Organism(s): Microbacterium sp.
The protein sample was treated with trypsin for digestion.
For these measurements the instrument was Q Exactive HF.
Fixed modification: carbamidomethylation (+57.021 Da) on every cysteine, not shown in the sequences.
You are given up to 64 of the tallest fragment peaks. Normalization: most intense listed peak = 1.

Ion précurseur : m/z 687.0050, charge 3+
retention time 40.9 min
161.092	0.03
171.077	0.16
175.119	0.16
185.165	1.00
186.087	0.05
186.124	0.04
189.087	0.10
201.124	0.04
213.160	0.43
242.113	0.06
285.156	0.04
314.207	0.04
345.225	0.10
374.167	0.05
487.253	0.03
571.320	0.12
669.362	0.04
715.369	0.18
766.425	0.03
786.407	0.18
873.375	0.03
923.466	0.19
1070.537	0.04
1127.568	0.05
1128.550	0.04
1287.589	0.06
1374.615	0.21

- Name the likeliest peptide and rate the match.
  LVTSANVSCGFHAGSPEGIR - 0.99

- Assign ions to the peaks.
  161.092 → int. TS-CO
171.077 → int. TS-H2O
175.119 → y1
185.165 → a2
186.087 → int. AN
189.087 → int. TS
201.124 → int. VT
213.160 → b2
242.113 → int. GSP
285.156 → int. ANV
314.207 → b3
345.225 → y3
374.167 → int. TSAN
571.320 → y5
715.369 → y7
786.407 → y8
923.466 → y9
1070.537 → y10
1127.568 → y11
1287.589 → y12
1374.615 → y13

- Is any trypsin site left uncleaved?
  Zero.

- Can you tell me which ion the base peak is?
  The peak at m/z 185.165 belongs to a2, i.e. the first 2 residues (LV), charge 1+, minus CO.